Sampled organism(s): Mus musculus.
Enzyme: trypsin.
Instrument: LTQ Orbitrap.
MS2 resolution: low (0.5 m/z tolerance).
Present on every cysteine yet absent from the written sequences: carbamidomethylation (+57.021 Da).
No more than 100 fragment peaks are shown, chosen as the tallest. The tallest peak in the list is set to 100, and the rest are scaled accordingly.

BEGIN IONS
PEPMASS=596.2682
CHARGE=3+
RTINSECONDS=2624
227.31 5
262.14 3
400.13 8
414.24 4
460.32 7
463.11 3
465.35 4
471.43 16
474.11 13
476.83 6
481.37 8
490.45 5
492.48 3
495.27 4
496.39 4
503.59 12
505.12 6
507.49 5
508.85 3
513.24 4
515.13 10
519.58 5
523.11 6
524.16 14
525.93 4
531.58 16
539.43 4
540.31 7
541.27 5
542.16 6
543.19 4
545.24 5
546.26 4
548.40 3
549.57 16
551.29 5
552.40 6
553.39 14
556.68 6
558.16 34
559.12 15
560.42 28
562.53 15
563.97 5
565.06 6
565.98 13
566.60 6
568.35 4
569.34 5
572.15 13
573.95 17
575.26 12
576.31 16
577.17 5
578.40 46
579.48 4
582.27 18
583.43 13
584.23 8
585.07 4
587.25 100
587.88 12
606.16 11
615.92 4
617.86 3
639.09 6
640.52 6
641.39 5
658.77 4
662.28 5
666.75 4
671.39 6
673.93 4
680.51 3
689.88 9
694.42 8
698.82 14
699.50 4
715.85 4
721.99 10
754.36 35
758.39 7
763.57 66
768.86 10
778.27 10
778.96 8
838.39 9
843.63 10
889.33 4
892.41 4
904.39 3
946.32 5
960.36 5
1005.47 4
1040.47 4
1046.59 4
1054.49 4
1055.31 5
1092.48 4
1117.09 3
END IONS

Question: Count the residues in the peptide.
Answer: The peptide has 15 residues.

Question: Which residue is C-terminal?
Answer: Lysine, symbol K.

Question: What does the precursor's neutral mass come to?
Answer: It is 1785.783 Da, since (m/z − 1.00728) × 3 gives that value.

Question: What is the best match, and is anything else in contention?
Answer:
#1 TCEWIHDSSLSASCK[+6.0201] 99%

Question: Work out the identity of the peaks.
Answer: [(262.14, "b2"), (400.13, "y3"), (515.13, "b8 2+"), (549.57, "y10 2+ or b9-H2O 2+"), (558.16, "y5"), (559.12, "y5 iso1"), (606.16, "y11 2+ or b10-H2O 2+"), (671.39, "y6"), (689.88, "y12-H2O 2+"), (698.82, "y12 2+"), (754.36, "y13-H2O 2+"), (758.39, "y7"), (763.57, "y13 2+"), (843.63, "y14 2+"), (960.36, "y9")]

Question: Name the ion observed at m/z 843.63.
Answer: Peak m/z 843.63 -> y14 2+: the last 14 residues (CEWIHDSSLSASCK), charge 2+.

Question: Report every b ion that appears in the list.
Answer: b2 and b8.